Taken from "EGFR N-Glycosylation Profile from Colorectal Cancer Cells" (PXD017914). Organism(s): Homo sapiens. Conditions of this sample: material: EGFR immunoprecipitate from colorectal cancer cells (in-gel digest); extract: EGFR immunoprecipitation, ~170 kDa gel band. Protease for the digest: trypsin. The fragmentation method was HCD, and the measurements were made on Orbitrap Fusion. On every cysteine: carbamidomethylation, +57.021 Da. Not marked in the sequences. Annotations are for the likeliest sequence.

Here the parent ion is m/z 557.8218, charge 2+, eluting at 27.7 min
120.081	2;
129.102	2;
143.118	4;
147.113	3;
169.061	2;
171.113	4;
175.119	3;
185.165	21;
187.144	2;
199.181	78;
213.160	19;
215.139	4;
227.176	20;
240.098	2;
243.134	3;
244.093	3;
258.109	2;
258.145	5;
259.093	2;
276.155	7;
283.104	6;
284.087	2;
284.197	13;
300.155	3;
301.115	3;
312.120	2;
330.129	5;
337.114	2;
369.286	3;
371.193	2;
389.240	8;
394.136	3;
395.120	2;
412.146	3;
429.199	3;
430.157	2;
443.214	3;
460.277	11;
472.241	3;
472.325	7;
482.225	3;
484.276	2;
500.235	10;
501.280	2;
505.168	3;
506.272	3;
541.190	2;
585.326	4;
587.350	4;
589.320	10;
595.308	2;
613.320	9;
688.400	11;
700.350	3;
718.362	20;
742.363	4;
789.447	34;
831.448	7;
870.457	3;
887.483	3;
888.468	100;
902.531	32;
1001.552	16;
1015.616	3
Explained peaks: 147.113 = y(1) | 389.240 = y(3) | 460.277 = y(4) | 831.448 = y(7) | 888.468 = y(8) | 1001.552 = y(9) | 501.280 = y(9)^2+ | 227.176 = b(2) | 284.197 = b(3) | 129.102 = y(1)-H2O | 870.457 = y(8)-H2O | 199.181 = a(2) | 143.118 = internal IG-CO | 171.113 = internal IG | 215.139 = internal EL-CO | 243.134 = internal EL | 259.093 = internal EE | 300.155 = internal IGE | 429.199 = internal IGEE | 443.214 = internal EELA
Match: LIGEELAQ[+0.9840]LK
Est. probability: 0.80
Other possibilities: LIGEELALQ[+0.9840]K 0.15